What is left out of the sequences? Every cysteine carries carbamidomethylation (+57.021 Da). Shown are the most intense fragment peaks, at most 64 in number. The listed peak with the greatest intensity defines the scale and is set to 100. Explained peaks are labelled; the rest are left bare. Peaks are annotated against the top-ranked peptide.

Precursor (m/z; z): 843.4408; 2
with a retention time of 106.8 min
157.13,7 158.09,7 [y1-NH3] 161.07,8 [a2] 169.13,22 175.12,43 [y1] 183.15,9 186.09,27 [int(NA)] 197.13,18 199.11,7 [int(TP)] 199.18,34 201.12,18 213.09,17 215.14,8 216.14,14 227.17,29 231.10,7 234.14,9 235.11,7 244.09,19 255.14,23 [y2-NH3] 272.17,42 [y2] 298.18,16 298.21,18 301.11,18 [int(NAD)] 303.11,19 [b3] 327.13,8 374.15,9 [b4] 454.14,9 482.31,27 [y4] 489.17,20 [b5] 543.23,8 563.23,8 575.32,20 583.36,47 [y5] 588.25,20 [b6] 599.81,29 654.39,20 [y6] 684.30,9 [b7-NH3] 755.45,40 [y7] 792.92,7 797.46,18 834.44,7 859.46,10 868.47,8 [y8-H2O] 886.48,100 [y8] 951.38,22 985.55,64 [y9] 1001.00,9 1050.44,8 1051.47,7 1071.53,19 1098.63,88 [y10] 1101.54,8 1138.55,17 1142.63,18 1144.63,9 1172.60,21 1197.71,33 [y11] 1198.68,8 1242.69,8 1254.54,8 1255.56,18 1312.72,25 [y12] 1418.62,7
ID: GMNADVLVMTATPIPR
ID confidence: confident, 99%
Mods: none
Elemental formula: C72H124N20O22S2
Theoretical neutral mass: 1684.8640 Da
Precursor error: +1.8 ppm
Protein: ATP-dependent DNA helicase RecG (recG, Q5LST5)
Protein positions: 413-428
Protein's organism: Ruegeria pomeroyi
Order taken from the database: G1-N3, P13-I14

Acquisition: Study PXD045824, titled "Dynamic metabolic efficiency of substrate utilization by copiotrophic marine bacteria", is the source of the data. The study's record names Alteromonas macleodii and Ruegeria pomeroyi DSS-3. Recorded for this sample: strain: DSS-3; material: cells; medium: acetate. Protease used: trypsin. The peptides were measured on Orbitrap Fusion.